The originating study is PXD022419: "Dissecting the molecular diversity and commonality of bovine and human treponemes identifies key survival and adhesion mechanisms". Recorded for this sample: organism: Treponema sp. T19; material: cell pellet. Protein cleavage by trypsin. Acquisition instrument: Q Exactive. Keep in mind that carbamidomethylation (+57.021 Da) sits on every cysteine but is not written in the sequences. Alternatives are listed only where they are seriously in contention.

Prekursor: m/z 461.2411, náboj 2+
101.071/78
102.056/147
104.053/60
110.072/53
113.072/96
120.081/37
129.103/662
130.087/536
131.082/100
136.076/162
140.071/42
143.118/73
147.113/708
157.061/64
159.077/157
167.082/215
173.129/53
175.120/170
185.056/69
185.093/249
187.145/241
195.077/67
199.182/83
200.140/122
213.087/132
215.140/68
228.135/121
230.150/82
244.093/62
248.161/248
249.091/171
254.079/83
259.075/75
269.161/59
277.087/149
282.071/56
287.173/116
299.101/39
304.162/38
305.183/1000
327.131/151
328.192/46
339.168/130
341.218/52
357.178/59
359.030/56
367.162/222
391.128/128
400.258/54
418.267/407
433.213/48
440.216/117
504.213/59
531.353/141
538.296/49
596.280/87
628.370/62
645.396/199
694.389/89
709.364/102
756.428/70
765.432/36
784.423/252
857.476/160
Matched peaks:
102.056,imm. E
104.053,imm. M
129.103,y1-H2O
130.087,y1-NH3
131.082,internal-GT-CO
147.113,y1
159.077,internal-GT
200.140,internal-NL-CO
213.087,b2-CH4SO
228.135,internal-NL
230.150,y2-H2O
244.093,internal-EN
248.161,y2
249.091,a2
259.075,b2-H2O
277.087,b2
287.173,y3-H2O
305.183,y3
327.131,b3-CH4SO
339.168,internal-ENL-H2O
341.218,internal-NLI
357.178,internal-ENL
391.128,b3
400.258,y4-H2O
418.267,y4
440.216,b4-CH4SO
504.213,b4
531.353,y5
628.370,y6-NH3
645.396,y6
756.428,y7-H2O
Candidates: {"M(+15.99)ENLIGTK": 0.99}
Modified residues: oxidation on M1 | Calculated monoisotopic mass: 920.4637 Da | Explained intensity: 66% | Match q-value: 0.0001